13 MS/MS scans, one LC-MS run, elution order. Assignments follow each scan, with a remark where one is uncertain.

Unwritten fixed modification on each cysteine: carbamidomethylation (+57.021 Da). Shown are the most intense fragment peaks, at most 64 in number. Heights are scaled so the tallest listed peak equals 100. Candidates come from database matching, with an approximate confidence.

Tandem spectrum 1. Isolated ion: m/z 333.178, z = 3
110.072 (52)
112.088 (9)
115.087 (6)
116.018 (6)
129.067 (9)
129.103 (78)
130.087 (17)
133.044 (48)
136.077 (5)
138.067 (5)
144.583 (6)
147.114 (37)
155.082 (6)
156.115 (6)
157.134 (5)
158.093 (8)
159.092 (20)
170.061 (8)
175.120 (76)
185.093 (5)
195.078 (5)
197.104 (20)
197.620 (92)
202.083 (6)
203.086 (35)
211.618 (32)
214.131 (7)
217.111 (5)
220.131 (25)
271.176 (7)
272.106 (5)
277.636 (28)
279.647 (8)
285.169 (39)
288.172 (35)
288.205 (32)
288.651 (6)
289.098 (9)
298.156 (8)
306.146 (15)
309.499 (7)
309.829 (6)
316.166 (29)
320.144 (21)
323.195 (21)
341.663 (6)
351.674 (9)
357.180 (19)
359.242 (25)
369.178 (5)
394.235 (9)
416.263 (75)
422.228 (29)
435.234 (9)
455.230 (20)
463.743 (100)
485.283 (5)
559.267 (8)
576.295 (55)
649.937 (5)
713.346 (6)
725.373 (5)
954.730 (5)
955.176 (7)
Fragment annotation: 175.120 (y1) | 288.205 (y2) | 359.242 (y3) | 416.263 (y4) | 576.295 (y5) | 288.651 (y5^2+) | 357.180 (y6^2+) | 435.234 (y7^2+) | 463.743 (y8^2+) | 309.499 (y8^3+) | 129.067 (b2) | 285.169 (b3) | 422.228 (b4) | 211.618 (b4^2+) | 320.144 (b6^2+) | 158.093 (y1-NH3) | 271.176 (y2-NH3) | 559.267 (y5-NH3) | 455.230 (y8-NH3^2+) | 394.235 (a4) | 214.131 (internal GR) | 289.098 (internal CGA) | 110.072 (immonium H) | 112.088 (immonium R-NH3) | 133.044 (immonium C(cam))
Top hit: AGRHCGALR (confidence 0.99)
Modifications: only the fixed ones
Molecular formula: C39H68N18O11S
Theoretical neutral mass: 996.5036 Da
Species: Homo sapiens
Neutral mass: 996.512 Da

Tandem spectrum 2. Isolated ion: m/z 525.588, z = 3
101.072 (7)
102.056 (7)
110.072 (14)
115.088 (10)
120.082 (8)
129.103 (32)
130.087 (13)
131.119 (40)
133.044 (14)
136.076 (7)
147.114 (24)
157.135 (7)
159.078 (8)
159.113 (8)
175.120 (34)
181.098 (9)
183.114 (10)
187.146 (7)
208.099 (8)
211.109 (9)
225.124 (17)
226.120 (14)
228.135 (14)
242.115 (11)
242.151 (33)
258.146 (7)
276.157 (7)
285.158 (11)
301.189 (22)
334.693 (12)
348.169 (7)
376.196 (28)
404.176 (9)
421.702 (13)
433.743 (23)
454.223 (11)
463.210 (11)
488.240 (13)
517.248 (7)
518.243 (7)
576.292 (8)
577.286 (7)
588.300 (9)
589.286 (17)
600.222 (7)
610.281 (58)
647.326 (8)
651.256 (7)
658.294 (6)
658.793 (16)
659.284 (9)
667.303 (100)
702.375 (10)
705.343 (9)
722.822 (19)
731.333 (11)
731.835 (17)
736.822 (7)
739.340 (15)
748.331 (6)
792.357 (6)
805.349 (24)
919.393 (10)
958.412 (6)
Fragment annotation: 175.120 (y1) | 376.196 (y3) | 651.256 (y5) | 518.243 (y8^2+) | 610.281 (y10^2+) | 667.303 (y11^2+) | 731.333 (y12^2+) | 242.151 (b2) | 658.294 (y11-H2O^2+) | 658.793 (y11-NH3^2+) | 722.822 (y12-NH3^2+) | 225.124 (b2-NH3) | 101.072 (immonium Q) | 102.056 (immonium E) | 133.044 (immonium C(cam)) | 731.835 (y12^2+ 13C)
Top hit: LQNPSREVCDNSR (confidence 0.99)
Modifications: only the fixed ones
Molecular formula: C61H103N23O24S
Theoretical neutral mass: 1573.7267 Da
Species: Homo sapiens
Neutral mass: 1573.742 Da

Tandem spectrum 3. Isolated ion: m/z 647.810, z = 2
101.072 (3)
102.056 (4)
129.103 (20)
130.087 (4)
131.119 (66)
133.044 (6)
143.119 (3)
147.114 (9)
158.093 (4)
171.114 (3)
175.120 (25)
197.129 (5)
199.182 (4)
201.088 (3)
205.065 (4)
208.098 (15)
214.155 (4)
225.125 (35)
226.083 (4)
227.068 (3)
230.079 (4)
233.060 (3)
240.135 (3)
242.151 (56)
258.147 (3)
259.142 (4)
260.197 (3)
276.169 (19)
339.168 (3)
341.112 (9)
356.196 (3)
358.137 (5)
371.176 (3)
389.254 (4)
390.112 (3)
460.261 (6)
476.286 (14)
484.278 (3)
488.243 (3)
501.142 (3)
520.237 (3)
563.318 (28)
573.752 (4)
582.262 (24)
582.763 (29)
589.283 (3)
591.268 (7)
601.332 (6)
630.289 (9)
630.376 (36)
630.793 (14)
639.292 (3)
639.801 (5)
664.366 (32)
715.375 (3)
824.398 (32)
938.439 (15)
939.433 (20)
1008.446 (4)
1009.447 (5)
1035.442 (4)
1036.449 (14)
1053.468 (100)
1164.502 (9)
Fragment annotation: 175.120 (y1) | 276.169 (y2) | 389.254 (y3) | 476.286 (y4) | 563.318 (y5) | 664.366 (y6) | 824.398 (y7) | 939.433 (y8) | 1053.468 (y9) | 591.268 (y10^2+) | 242.151 (b2) | 356.196 (b3) | 158.093 (y1-NH3) | 259.142 (y2-NH3) | 1036.449 (y9-NH3) | 1164.502 (y10-NH3) | 582.262 (y10-H2O^2+) | 225.125 (b2-NH3) | 339.168 (b3-NH3) | 214.155 (a2) | 639.292 (prec-NH3^2+) | 230.079 (internal NN[Deamidated]) | 358.137 (internal QNN[Deamidated]) | 390.112 (internal NN[Deamidated]C) | 101.072 (immonium Q) | 133.044 (immonium C(cam)) | 582.763 (y10-H2O^2+ 13C)
Top hit: LQNN[Deamidated]CTSSITR (confidence 0.90); or LQN[Deamidated]NCTSSITR (confidence 0.05)
Modifications: deamidation on N4
Molecular formula: C50H87N17O21S
Theoretical neutral mass: 1293.5983 Da
Species: Homo sapiens
Neutral mass: 1293.605 Da

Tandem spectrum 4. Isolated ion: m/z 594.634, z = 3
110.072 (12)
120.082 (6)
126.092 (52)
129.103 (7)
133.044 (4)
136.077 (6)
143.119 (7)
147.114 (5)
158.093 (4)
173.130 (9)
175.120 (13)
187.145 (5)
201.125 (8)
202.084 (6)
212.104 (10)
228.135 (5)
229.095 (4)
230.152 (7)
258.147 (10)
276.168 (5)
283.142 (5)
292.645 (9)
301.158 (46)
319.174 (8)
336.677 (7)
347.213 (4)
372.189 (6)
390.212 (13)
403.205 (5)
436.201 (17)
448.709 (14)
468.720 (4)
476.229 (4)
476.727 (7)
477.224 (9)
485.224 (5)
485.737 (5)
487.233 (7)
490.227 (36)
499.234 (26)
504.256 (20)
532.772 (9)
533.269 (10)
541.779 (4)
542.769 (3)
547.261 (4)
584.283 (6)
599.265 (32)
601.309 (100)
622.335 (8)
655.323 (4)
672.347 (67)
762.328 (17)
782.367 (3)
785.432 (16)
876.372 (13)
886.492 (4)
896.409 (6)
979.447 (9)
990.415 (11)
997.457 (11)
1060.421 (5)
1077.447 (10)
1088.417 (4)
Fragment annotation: 175.120 (y1) | 319.174 (y3) | 390.212 (y4) | 504.256 (y5) | 601.309 (y6) | 301.158 (y6^2+) | 672.347 (y7) | 336.677 (y7^2+) | 785.432 (y8) | 258.147 (b2) | 372.189 (b3) | 622.335 (b5) | 782.367 (b6) | 896.409 (b7) | 448.709 (b7^2+) | 997.457 (b8) | 499.234 (b8^2+) | 158.093 (y1-NH3) | 487.233 (y5-NH3) | 584.283 (y6-NH3) | 292.645 (y6-NH3^2+) | 655.323 (y7-NH3) | 979.447 (b8-H2O) | 490.227 (b8-H2O^2+) | 547.261 (b9-NH3^2+) | 143.119 (a1) | 230.152 (a2) | 202.084 (internal SN) | 212.104 (internal PN) | 228.135 (internal NI) | 283.142 (internal APN) | 110.072 (immonium H) | 133.044 (immonium C(cam))
Top hit: [Acetyl]-KSNIHCNTIAPNAGSR (confidence 0.99)
Modifications: acetylation on the N-terminus
Molecular formula: C72H120N26O25S
Theoretical neutral mass: 1780.8639 Da
Species: Homo sapiens
Neutral mass: 1780.880 Da

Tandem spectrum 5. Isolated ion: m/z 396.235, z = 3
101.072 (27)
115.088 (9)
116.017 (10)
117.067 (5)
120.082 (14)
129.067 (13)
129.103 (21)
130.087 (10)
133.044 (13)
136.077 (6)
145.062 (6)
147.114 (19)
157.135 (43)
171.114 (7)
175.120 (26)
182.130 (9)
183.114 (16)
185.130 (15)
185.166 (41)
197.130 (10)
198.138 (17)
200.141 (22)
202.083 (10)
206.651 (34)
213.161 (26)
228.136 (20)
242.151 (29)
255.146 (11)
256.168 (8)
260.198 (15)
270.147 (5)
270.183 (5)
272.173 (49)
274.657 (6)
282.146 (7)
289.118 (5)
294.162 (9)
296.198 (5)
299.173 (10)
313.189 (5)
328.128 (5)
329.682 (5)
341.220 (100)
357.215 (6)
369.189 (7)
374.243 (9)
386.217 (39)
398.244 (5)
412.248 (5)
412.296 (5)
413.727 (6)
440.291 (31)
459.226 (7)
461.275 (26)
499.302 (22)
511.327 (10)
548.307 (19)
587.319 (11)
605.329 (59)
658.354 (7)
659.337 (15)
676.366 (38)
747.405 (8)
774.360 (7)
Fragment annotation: 147.114 (y1) | 260.198 (y2) | 374.243 (y3) | 461.275 (y4) | 548.307 (y5) | 274.657 (y5^2+) | 605.329 (y6) | 676.366 (y7) | 747.405 (y8) | 213.161 (b2) | 341.220 (b3) | 440.291 (b4) | 511.327 (b5) | 129.103 (y1-H2O) | 130.087 (y1-NH3) | 357.215 (y3-NH3) | 587.319 (y6-H2O) | 294.162 (y6-H2O^2+) | 658.354 (y7-H2O) | 659.337 (y7-NH3) | 329.682 (y7-H2O^2+) | 185.166 (a2) | 412.296 (a4) | 117.067 (internal GS-CO) | 129.067 (internal AG) | 145.062 (internal GS) | 171.114 (internal VA) | 200.141 (internal QV-CO) | 202.083 (internal SN) | 228.136 (internal QV) | 289.118 (internal SSN) | 299.173 (internal QVA) | 101.072 (immonium Q)
Top hit: VIQVAAGSSNLK (confidence 0.99)
Modifications: none
Molecular formula: C51H91N15O17
Theoretical neutral mass: 1185.6717 Da
Species: Homo sapiens
Neutral mass: 1185.683 Da
Another precursor seems to contribute: ALGATDCLNPR [z=3] - 175.120 (y1) | 185.130 (b2) | 242.151 (b3) | 272.173 (y2) | 313.189 (b4) | 386.217 (y3) | 499.302 (y4) | 774.360 (y6)

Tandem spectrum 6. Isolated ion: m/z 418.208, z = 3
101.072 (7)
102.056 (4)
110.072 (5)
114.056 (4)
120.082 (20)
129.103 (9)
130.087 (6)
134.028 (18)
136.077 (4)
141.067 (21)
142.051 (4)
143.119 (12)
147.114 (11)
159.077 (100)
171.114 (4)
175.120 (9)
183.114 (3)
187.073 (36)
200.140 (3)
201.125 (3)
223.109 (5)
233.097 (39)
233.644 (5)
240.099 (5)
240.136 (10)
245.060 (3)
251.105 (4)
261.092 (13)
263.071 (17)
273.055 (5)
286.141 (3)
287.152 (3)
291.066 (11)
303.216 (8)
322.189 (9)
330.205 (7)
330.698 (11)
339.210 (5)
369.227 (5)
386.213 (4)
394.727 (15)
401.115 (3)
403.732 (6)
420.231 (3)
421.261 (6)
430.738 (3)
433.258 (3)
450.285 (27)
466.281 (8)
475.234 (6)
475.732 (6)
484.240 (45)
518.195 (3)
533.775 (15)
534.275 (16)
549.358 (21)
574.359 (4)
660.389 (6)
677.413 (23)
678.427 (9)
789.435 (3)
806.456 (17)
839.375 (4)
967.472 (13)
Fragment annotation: 147.114 (y1) | 303.216 (y2) | 450.285 (y3) | 549.358 (y4) | 967.472 (y7) | 484.240 (y7^2+) | 533.775 (y8^2+) | 187.073 (b2) | 286.141 (b3) | 129.103 (y1-H2O) | 130.087 (y1-NH3) | 433.258 (y3-NH3) | 789.435 (y6-H2O) | 475.234 (y7-H2O^2+) | 159.077 (a2) | 143.119 (internal AV-CO) | 171.114 (internal AV) | 518.195 (internal VCEQ[Deamidated]) | 102.056 (immonium E) | 120.082 (immonium F) | 475.732 (y7-H2O^2+ 13C) | 534.275 (y8^2+ 13C)
Top hit: DAVCEQ[Deamidated]VFRK (confidence 0.98)
Modifications: deamidation on Q6
Molecular formula: C53H85N15O18S
Theoretical neutral mass: 1251.5918 Da
Species: Homo sapiens
Neutral mass: 1251.602 Da

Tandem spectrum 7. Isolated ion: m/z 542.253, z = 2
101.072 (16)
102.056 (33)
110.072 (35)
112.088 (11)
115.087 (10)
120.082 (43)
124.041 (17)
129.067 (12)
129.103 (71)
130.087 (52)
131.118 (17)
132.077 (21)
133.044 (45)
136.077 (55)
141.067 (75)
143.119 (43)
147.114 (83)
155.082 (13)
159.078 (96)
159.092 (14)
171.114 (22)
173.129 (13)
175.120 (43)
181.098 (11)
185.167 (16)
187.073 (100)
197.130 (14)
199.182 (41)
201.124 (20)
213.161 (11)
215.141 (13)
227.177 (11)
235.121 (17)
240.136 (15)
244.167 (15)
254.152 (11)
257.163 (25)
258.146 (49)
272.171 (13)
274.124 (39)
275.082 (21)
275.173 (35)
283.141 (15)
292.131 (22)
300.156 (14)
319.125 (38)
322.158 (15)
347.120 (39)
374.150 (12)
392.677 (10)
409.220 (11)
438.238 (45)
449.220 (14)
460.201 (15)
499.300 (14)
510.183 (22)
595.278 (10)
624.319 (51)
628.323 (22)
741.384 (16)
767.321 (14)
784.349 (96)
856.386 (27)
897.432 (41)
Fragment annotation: 147.114 (y1) | 275.173 (y2) | 438.238 (y3) | 624.319 (y4) | 784.349 (y5) | 392.677 (y5^2+) | 897.432 (y6) | 449.220 (y6^2+) | 187.073 (b2) | 300.156 (b3) | 129.103 (y1-H2O) | 130.087 (y1-NH3) | 257.163 (y2-H2O) | 258.146 (y2-NH3) | 767.321 (y5-NH3) | 159.078 (a2) | 274.124 (internal IC) | 292.131 (internal YQ) | 319.125 (internal CW-CO) | 347.120 (internal CW) | 460.201 (internal ICW) | 510.183 (internal CWY) | 101.072 (immonium Q) | 133.044 (immonium C(cam)) | 136.077 (immonium Y) | 159.092 (immonium W)
Top hit: GQ[Deamidated]ICWYQK (confidence 0.99)
Modifications: deamidation on Q2
Molecular formula: C49H70N12O14S
Theoretical neutral mass: 1082.4855 Da
Species: Homo sapiens
Neutral mass: 1082.491 Da

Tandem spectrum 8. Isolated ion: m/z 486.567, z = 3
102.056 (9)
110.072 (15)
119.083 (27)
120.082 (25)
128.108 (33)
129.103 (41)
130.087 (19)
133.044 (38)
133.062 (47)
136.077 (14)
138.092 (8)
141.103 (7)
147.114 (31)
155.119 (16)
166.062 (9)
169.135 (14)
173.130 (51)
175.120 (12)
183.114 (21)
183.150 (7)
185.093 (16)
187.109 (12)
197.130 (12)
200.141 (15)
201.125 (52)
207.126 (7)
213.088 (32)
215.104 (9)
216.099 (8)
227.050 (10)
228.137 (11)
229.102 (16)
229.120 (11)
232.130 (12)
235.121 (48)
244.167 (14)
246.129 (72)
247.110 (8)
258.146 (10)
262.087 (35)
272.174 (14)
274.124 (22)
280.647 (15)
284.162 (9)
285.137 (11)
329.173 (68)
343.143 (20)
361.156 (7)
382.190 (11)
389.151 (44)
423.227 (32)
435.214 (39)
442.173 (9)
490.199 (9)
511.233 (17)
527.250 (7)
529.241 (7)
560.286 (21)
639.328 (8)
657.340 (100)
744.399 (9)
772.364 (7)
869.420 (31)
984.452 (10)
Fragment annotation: 147.114 (y1) | 423.227 (y3) | 560.286 (y4) | 280.647 (y4^2+) | 657.340 (y5) | 329.173 (y5^2+) | 772.364 (y6) | 869.420 (y7) | 435.214 (y7^2+) | 984.452 (y8) | 201.125 (b2) | 361.156 (b3) | 129.103 (y1-H2O) | 130.087 (y1-NH3) | 258.146 (y2-H2O) | 639.328 (y5-H2O) | 183.114 (b2-H2O) | 343.143 (b3-H2O) | 173.130 (a2) | 185.093 (internal DP-CO) | 207.126 (internal PH-CO) | 213.088 (internal DP) | 229.120 (internal LD) | 235.121 (internal PH) | 246.129 (internal CL-CO) | 262.087 (internal TC) | 274.124 (internal CL) | 285.137 (internal HF) | 382.190 (internal PHF) | 389.151 (internal CLD) | 490.199 (internal TCLD) | 511.233 (internal PHFE) | 102.056 (immonium E) | 110.072 (immonium H) | 120.082 (immonium F) | 133.044 (immonium C(cam))
Top hit: VTCLDPN[Deamidated]PHFEK (confidence 0.99)
Modifications: deamidation on N7
Molecular formula: C64H96N16O21S
Theoretical neutral mass: 1456.6657 Da
Species: Homo sapiens
Neutral mass: 1456.679 Da

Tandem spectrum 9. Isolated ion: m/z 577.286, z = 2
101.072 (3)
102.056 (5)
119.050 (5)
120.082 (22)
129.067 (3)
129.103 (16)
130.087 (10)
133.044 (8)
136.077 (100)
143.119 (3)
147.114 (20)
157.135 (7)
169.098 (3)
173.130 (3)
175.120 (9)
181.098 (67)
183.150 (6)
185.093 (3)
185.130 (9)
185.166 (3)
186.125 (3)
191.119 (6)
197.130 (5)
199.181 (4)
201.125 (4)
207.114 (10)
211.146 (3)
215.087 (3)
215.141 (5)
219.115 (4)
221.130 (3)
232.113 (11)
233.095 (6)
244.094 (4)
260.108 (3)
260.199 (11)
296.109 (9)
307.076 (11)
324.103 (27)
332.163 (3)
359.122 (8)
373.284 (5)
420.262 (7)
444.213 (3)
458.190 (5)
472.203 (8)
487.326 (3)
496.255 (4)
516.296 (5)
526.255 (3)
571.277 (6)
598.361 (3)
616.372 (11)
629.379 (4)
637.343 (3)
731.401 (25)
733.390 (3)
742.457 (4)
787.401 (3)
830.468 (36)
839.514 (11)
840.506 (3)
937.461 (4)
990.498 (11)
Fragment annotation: 147.114 (y1) | 260.199 (y2) | 373.284 (y3) | 487.326 (y4) | 616.372 (y5) | 731.401 (y6) | 830.468 (y7) | 990.498 (y8) | 324.103 (b2) | 129.103 (y1-H2O) | 130.087 (y1-NH3) | 296.109 (a2) | 232.113 (internal CV-CO) | 244.094 (internal Q[Deamidated]N) | 260.108 (internal CV) | 359.122 (internal DQ[Deamidated]N) | 458.190 (internal VDQ[Deamidated]N) | 472.203 (internal DQ[Deamidated]NL) | 133.044 (immonium C(cam)) | 136.077 (immonium Y)
Top hit: YCVDQ[Deamidated]NLLK (confidence 0.90); or YCVDQN[Deamidated]LLK (confidence 0.05)
Modifications: deamidation on Q5
Molecular formula: C50H80N12O17S
Theoretical neutral mass: 1152.5485 Da
Species: Homo sapiens
Neutral mass: 1152.557 Da

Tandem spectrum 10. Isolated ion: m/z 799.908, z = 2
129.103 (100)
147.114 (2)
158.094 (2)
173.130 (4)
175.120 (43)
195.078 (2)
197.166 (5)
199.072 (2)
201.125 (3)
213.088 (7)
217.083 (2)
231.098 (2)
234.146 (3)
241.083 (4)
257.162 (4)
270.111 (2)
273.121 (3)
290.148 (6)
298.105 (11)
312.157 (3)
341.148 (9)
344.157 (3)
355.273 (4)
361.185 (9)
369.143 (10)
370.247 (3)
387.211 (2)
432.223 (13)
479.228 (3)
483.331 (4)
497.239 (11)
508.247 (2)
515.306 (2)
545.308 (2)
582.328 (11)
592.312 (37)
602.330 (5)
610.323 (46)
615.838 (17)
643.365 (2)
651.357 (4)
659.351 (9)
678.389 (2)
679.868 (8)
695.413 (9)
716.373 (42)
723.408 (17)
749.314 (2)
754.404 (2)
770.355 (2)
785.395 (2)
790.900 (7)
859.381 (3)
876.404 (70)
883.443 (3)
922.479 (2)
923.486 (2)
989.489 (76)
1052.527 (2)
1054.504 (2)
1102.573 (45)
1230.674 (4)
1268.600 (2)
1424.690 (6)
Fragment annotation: 175.120 (y1) | 290.148 (y2) | 361.185 (y3) | 432.223 (y4) | 545.308 (y5) | 602.330 (y6) | 659.351 (y7) | 716.373 (y8) | 876.404 (y9) | 989.489 (y10) | 1102.573 (y11) | 1230.674 (y12) | 615.838 (y12^2+) | 651.357 (y13^2+) | 679.868 (y14^2+) | 241.083 (b2) | 298.105 (b3) | 369.143 (b4) | 497.239 (b5) | 610.323 (b6) | 723.408 (b7) | 883.443 (b8) | 1054.504 (b11) | 1424.690 (b15) | 158.094 (y1-NH3) | 273.121 (y2-NH3) | 344.157 (y3-NH3) | 859.381 (y9-NH3) | 479.228 (b5-H2O) | 592.312 (b6-H2O) | 213.088 (a2) | 270.111 (a3) | 341.148 (a4) | 582.328 (a6) | 695.413 (a7) | 790.900 (prec-H2O^2+) | 257.162 (internal GAK) | 355.273 (internal KLL) | 370.247 (internal GAKL) | 387.211 (internal LLC) | 515.306 (internal KLLC)
Top hit: [Gln->pyro-Glu]-QEGAKLLCGGGIAADR (confidence 0.99)
Modifications: cyclisation to pyroglutamate on the N-terminus
Molecular formula: C66H111N21O23S
Theoretical neutral mass: 1597.7882 Da
Species: Homo sapiens
Neutral mass: 1597.801 Da

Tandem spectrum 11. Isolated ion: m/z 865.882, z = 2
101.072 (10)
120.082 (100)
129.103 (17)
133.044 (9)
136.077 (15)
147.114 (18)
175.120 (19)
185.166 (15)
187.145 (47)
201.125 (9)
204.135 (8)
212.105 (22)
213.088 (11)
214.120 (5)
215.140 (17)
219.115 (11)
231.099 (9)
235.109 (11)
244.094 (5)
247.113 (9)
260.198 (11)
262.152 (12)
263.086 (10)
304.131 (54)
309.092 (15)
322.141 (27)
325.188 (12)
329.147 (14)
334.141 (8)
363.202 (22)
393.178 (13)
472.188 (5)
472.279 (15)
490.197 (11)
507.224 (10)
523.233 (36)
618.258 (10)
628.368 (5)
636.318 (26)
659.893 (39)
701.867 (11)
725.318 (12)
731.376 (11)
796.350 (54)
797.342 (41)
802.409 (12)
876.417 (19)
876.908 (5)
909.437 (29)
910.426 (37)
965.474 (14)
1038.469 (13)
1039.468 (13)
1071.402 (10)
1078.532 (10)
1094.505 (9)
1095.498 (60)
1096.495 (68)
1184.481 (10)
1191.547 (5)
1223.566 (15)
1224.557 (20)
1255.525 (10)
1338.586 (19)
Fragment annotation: 175.120 (y1) | 262.152 (y2) | 363.202 (y3) | 523.233 (y4) | 636.318 (y5) | 796.350 (y6) | 909.437 (y7) | 1038.469 (y8) | 1095.498 (y9) | 1224.557 (y10) | 1338.586 (y11) | 322.141 (b3) | 393.178 (b4) | 507.224 (b5) | 304.131 (b3-H2O) | 490.197 (b5-NH3) | 618.258 (b6-H2O) | 219.115 (internal FA) | 235.109 (internal SF) | 244.094 (internal NQ[Deamidated]) | 120.082 (immonium F) | 133.044 (immonium C(cam)) | 1039.468 (y8 13C) | 1096.495 (y9 13C)
Top hit: SSFANQ[Deamidated]GEICLCTSR (confidence 0.85); or SSFAN[Deamidated]QGEICLCTSR (confidence 0.10)
Modifications: deamidation on Q6
Molecular formula: C69H111N21O27S2
Theoretical neutral mass: 1729.7400 Da
Species: Homo sapiens
Neutral mass: 1729.749 Da

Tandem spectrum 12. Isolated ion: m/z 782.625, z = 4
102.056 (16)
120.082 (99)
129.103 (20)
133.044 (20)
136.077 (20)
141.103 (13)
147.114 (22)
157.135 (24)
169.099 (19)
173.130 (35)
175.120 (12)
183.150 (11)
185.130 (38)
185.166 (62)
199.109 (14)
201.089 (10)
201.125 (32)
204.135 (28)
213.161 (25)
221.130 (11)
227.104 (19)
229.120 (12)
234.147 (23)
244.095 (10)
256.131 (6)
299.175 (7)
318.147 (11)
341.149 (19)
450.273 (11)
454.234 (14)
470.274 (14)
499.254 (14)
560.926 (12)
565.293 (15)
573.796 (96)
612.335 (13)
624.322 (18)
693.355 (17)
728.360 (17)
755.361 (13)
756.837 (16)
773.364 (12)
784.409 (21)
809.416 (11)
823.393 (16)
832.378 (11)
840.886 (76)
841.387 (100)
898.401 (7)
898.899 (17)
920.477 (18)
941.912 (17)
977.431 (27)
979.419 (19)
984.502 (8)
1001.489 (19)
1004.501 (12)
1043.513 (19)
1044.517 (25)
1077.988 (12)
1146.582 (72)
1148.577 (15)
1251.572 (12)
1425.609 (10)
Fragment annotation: 147.114 (y1) | 234.147 (y2) | 470.274 (y4) | 728.360 (y6) | 1004.501 (y8) | 1251.572 (y10) | 756.837 (y13^2+) | 840.886 (y15^2+) | 560.926 (y15^3+) | 898.401 (y16^2+) | 941.912 (y17^2+) | 977.431 (y18^2+) | 185.130 (b2) | 499.254 (b5) | 612.335 (b6) | 129.103 (y1-H2O) | 832.378 (y15-NH3^2+) | 809.416 (b8-H2O) | 1043.513 (b10-H2O) | 1044.517 (b10-NH3) | 157.135 (a2) | 256.131 (internal PAS) | 299.175 (internal ALN) | 102.056 (immonium E) | 120.082 (immonium F) | 133.044 (immonium C(cam)) | 136.077 (immonium Y) | 841.387 (y15^2+ 13C)
Top hit: LAQN[Deamidated]ALNTFSIASDPASSSSCYLEEHVSK (confidence 0.55); or LAQ[Deamidated]NALNTFSIASDPASSSSCYLEEHVSK (confidence 0.45)
Species: Homo sapiens
Neutral mass: 3126.471 Da

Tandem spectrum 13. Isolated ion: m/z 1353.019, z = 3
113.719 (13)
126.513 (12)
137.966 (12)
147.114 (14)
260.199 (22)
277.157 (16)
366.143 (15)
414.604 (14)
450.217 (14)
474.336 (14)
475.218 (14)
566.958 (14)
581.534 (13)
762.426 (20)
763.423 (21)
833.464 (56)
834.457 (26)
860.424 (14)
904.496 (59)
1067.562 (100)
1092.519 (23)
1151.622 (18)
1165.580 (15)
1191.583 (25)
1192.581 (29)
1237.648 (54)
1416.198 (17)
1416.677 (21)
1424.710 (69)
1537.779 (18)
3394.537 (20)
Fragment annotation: 147.114 (y1) | 260.199 (y2) | 474.336 (y4) | 762.426 (y6) | 833.464 (y7) | 904.496 (y8) | 1067.562 (y9) | 1424.710 (y28^2+) | 277.157 (b2) | 1416.198 (y28-NH3^2+) | 1092.519 (b10-H2O) | 1191.583 (b11-H2O) | 1192.581 (b11-NH3)
Top hit: IYISETSTNTVPNTSPTAASVSADLNGQAVYAACQTILK (confidence 0.90)
Modifications: only the fixed ones
Molecular formula: C174H282N46O63S
Theoretical neutral mass: 4055.9998 Da
Species: Homo sapiens
Neutral mass: 4056.035 Da

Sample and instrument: In terms of species, the sample is from Homo sapiens. Proteomic profiling of purified human hepatocytes and the HepG2 hepatoma cell line. Runs appear to include lysate (L) and trypsin-digest (T) preparations across several sample batches. Recorded for this sample: method: Q Exactive, LC-MS/MS. For digestion, trypsin was used. Tandem mass spectra were obtained by HCD.